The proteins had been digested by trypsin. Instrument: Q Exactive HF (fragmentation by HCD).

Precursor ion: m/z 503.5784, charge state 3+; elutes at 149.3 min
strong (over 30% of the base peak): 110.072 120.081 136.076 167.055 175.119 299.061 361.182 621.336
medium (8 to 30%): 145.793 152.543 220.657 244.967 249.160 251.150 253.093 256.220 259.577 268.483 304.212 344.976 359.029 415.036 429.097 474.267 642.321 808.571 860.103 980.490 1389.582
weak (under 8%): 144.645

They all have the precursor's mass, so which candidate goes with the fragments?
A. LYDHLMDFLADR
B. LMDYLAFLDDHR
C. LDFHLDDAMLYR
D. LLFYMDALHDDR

Chosen: A (LYDHLMDFLADR). The b and y ion matches total 6 for A, 1 for B, 1 for C and 1 for D.

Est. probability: 99%
Fragment assignments: 110.072 [imm. H], 120.081 [imm. F], 136.076 [imm. Y], 175.119 [y1], 249.160 [a2], 251.150 [HL internal], 253.093 [DH internal], 361.182 [y3], 474.267 [y4], 621.336 [y5], 642.321 [b5], 980.490 [y8]